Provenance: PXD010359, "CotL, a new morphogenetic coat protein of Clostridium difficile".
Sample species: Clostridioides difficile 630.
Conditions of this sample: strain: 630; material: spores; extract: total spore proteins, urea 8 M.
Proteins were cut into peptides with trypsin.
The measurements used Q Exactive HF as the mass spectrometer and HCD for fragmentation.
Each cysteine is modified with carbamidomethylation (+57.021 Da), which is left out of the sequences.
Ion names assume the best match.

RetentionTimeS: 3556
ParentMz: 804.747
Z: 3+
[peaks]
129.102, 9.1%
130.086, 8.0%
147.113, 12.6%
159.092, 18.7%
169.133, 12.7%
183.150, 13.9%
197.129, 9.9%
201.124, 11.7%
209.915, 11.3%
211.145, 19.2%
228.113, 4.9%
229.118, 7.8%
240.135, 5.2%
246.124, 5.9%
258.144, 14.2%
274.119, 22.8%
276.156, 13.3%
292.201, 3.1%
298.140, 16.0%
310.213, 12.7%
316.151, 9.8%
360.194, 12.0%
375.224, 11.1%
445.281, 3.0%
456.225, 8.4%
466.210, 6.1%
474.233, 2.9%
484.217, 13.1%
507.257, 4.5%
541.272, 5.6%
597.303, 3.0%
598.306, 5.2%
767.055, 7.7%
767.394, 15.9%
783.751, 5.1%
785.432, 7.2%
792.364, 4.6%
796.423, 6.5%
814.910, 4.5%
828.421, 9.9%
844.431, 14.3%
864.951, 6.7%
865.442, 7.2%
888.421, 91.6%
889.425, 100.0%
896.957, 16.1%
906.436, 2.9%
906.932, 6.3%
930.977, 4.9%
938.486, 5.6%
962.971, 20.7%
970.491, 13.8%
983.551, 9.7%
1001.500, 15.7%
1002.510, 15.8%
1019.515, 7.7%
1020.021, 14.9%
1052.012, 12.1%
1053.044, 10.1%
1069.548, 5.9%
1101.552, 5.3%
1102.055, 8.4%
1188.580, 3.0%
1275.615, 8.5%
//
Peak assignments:
962.971 b18++
211.145 b2
896.957 y17++
298.140 int. PAE
767.394 y21+++ M+1
1020.021 y19-CH4SO++
258.144 y2-H2O
183.150 a2
970.491 y18++
276.156 y2
310.213 b3
147.113 y1
1052.012 y19++
360.194 int. PVY
375.224 y3
828.421 y16++
983.551 y9
129.102 y1-H2O
1102.055 y20++ M+1
130.086 y1-NH3
767.055 y21+++
1019.515 b19++
785.432 y7
864.951 y17-CH4SO++
796.423 b7-H2O
938.486 y18-CH4SO++
1101.552 y20++
507.257 int. PVYF
292.201 b3-H2O
First choice: LPVYFHGRPGGM(ox)TPTPAEIVEK, firm, 99%
Elemental formula: C110H170N28O31S
Monoisotopic mass: 2411.2308 Da
Explained intensity: 40%
Cleavages seen: 12 of 21
Protein match: Ferredoxin/flavodoxin oxidoreductase,alpha subunit (CD630_01160, Q18CK8)
Protein positions: 323-344
Neutral mass: 2411.219 Da